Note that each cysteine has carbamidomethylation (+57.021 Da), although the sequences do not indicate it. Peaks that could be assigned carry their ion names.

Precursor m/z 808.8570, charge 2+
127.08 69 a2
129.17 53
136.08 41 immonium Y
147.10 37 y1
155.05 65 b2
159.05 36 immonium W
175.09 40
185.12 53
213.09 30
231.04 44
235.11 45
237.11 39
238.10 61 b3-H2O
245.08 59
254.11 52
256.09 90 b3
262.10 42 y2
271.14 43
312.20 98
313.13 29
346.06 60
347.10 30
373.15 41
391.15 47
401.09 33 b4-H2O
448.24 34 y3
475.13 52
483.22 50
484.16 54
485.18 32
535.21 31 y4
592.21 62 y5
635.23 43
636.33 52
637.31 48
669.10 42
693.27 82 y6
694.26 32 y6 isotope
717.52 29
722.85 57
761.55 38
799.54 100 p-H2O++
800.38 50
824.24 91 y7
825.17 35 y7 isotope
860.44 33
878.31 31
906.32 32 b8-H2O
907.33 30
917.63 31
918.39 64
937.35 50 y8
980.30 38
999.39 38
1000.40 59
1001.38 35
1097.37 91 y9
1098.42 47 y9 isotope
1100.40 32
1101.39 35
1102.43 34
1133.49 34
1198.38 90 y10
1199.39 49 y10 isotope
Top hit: GPTYTCLMTGSWDK - 0.99
Molecular formula: C70H105N17O23S2
Monoisotopic mass: 1615.7011 Da
Error: -1.0 ppm
Intensity explained: 42%
Bonds covered: 12 of 13
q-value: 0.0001
Source protein: Protein Rae1 (Rae1, Q9W2E7)
Neutral mass: 1615.699 Da
Order not shown by the fragments: G1-P2

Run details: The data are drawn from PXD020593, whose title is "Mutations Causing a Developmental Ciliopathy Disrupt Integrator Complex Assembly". The study's record names Drosophila melanogaster and Homo sapiens. The sample: strain: S2. The digestion used trypsin. Instrument: Orbitrap Fusion. MS2 resolution: low (0.5 m/z tolerance).